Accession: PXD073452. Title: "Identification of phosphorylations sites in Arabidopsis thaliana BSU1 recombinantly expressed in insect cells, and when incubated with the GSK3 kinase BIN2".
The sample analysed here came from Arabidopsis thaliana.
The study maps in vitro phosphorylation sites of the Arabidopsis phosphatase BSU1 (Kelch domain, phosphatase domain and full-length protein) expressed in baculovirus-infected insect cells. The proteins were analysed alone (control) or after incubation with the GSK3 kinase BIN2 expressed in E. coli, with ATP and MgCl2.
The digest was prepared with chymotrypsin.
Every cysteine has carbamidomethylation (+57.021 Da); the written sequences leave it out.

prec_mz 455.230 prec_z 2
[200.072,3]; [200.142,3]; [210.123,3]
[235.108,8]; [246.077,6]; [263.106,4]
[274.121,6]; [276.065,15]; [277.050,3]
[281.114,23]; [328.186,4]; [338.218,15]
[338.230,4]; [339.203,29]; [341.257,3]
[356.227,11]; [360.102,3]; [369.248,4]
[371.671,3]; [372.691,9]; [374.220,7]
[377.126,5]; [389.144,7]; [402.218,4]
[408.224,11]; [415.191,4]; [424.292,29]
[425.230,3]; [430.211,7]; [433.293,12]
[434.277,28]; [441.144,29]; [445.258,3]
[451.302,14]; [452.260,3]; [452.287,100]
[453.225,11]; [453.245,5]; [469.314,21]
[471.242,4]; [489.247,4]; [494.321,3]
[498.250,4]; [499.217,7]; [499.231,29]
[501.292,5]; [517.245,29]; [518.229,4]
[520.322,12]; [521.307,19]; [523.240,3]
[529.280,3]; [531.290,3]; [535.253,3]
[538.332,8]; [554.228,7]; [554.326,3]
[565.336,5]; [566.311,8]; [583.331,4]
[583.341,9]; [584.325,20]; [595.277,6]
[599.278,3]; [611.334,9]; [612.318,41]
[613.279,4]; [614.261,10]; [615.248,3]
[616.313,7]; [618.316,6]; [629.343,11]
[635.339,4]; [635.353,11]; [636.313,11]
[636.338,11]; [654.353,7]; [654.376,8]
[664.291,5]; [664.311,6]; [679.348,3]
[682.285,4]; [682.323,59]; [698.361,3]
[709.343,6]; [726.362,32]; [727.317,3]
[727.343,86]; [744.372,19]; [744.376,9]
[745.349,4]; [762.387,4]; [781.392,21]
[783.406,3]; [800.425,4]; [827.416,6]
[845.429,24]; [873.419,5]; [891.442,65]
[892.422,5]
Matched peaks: y2 281.114, y3 441.144, y4 554.228, y5 682.323, y6 781.392, b3 356.227, b4 469.314, b5 629.343, b6 744.372, b6²⁺ 372.691, y2-H2O 263.106, y5-H2O 664.311, b2-H2O 210.123, b3-H2O 338.218, b3-NH3 339.203, b4-H2O 451.302, b4-NH3 452.287, b5-H2O 611.334, b5-NH3 612.318, b6-H2O 726.362, b6-NH3 727.343, a2 200.142, internal-IC 274.121, internal-CD 276.065, internal-VKI 341.257, internal-KIC 402.218, internal-KICD 517.245
Top hit: QVKICDF
Chance of being right: 0.50
Next best: QVKLCDF, probability 0.50
The I/L forms fit the peaks equally well.